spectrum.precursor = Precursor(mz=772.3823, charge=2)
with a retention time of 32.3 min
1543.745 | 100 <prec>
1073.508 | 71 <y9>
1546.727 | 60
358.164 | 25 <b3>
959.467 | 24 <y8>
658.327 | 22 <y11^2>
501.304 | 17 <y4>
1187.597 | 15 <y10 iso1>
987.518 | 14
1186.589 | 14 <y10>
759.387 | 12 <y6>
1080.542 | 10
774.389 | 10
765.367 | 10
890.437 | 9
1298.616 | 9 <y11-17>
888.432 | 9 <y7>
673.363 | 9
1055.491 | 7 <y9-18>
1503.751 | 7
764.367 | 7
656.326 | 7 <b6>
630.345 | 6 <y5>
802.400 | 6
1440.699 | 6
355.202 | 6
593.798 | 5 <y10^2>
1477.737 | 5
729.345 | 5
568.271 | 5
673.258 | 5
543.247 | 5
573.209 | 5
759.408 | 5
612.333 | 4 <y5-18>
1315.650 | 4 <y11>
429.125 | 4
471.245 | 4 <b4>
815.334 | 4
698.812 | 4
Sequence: DLEINAEEEPEKK, 99%
Modifications: none; Error: +5.6 ppm; Bond coverage: 8 of 12; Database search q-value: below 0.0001; Protein match: Ankyrin-3 (ANK3, Q12955); Position in protein: 13-25; Measured neutral mass: 1542.750 Da

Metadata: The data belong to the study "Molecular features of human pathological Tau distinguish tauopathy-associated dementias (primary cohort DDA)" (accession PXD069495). Sampled organism(s): Homo sapiens. Experimental condition: material: cerebral cortex; clinical group: Alzheimer disease; extract: sarkosyl-insoluble fraction. Cleavage enzyme: trypsin. Instrument = timsTOF Pro.